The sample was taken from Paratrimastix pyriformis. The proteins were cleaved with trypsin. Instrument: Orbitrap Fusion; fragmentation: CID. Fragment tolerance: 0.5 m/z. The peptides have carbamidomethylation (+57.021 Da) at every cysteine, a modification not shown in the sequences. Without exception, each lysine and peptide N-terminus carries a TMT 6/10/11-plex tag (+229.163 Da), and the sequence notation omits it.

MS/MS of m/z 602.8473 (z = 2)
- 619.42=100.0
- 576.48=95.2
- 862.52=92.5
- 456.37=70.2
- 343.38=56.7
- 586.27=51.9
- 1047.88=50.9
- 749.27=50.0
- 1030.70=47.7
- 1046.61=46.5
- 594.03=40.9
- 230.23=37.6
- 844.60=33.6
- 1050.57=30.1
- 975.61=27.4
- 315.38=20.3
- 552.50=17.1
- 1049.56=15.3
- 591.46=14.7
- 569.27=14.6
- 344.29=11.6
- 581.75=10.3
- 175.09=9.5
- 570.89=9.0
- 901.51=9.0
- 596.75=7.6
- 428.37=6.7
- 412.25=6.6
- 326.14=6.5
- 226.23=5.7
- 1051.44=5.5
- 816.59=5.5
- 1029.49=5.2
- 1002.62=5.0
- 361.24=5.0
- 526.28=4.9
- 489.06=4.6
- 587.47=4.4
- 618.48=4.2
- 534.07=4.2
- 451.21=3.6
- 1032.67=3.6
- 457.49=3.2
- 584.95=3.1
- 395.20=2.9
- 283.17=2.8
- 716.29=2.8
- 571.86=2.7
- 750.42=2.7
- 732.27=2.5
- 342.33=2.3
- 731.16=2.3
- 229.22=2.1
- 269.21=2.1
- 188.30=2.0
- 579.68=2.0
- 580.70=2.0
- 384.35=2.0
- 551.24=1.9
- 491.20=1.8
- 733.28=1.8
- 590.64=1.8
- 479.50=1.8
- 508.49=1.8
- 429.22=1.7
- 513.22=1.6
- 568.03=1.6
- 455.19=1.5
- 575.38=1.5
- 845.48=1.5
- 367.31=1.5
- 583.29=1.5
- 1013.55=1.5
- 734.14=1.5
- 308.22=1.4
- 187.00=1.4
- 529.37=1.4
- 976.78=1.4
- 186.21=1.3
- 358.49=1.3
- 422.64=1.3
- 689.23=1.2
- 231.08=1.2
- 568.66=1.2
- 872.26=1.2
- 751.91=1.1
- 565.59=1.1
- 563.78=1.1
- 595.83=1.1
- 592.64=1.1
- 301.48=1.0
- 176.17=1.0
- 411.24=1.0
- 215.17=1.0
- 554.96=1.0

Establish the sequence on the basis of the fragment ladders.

The uncharged mass of the precursor at m/z 602.8473 (2+) is 1203.680 Da.

y series, read from the C-terminus, beginning at water plus a proton (19.018):
y1 175.09: +156.07 = R
y? 361.24: +186.15 = a gap, perhaps W, or A + D, or E + G, or S + V
y? 586.27: +225.03 = a gap, perhaps P + Q
y? 749.27: +163.00 = Y
y? 862.52: +113.25 = L/I
The gap from the last y ion to the whole peptide (MH+) is 342.17, which corresponds to L/I with the terminal +229.16

b series, read from the N-terminus, beginning at a proton (1.007):
b1 343.38: +342.37 = L/I with the terminal +229.16
b2 456.37: +112.99 = L/I
b3 619.42: +163.05 = Y
b4 716.29: +96.87 = P
b5 844.60: +128.31 = Q
b6 901.51: +56.91 = G
b7 1030.70: +129.19 = E
From the last b ion up to MH+ less water: 155.98 = R

The match is the peptide LLYPQGER. Its calculated mass is 1203.681 Da. Note that the steps do not separate L from I.

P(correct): 99%
Peak identities:
- y1, 175.09
- a1, 315.38
- b1, 343.38
- y3, 361.24
- a2, 428.37
- b2, 456.37
- b2 isotope, 457.49
- y5-NH3, 569.27
- y5, 586.27
- a3, 591.46
- parent-H2O++, 594.03
- b3, 619.42
- b4, 716.29
- y6-NH3, 732.27
- y6, 749.27
- y6 isotope, 750.42
- a5, 816.59
- b5, 844.60
- y7, 862.52
- b6, 901.51
- a7, 1002.62
- b7, 1030.70